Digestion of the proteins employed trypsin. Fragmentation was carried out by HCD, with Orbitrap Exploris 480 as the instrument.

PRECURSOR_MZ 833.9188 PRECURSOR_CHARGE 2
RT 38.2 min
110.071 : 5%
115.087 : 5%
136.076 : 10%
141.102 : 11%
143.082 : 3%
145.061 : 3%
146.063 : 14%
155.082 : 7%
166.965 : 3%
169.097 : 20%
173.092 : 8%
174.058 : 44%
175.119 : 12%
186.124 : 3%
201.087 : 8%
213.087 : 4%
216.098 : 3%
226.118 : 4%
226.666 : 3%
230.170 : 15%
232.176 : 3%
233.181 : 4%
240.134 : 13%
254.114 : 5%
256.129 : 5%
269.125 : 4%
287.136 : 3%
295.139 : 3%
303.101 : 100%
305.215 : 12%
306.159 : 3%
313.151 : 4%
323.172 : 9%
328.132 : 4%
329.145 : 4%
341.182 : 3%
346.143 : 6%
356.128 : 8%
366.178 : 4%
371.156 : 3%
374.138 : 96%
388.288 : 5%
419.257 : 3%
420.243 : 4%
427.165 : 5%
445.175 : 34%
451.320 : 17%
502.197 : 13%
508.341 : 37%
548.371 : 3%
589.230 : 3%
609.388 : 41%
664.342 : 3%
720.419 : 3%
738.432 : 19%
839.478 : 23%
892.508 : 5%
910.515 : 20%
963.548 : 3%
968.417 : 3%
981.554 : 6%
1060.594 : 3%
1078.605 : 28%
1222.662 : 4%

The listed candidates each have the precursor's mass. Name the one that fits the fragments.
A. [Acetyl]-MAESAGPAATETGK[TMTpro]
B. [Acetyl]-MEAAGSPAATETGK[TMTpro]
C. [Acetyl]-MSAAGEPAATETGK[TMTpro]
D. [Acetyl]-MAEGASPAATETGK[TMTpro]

B = [Acetyl]-MEAAGSPAATETGK[TMTpro].

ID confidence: confident
Labelled peaks: 115.09 -> int AA-CO | 141.10 -> int PA-CO | 143.08 -> int AA | 145.06 -> int GS | 146.06 -> a1 | 155.08 -> int AT-H2O | 169.10 -> int PA | 173.09 -> int AT | 174.06 -> b1 | 201.09 -> int EA | 216.10 -> int AGS | 240.13 -> int PAA | 256.13 -> int SPA | 287.14 -> int AAGS | 303.10 -> b2 | 305.22 -> cleaved tag | 313.15 -> int AGSP | 329.15 -> int EAAG | 341.18 -> int PAAT | 346.14 -> a3 | 356.13 -> b3-H2O | 374.14 -> b3 | 427.17 -> b4-H2O | 445.18 -> b4 | 451.32 -> y1 | 502.20 -> b5 | 508.34 -> y2 | 589.23 -> b6 | 609.39 -> y3 | 720.42 -> y4-H2O | 738.43 -> y4 | 839.48 -> y5 | 892.51 -> y6-H2O | 910.52 -> y6 | 963.55 -> y7-H2O | 981.55 -> y7 | 1060.59 -> y8-H2O | 1078.61 -> y8 | 1222.66 -> y10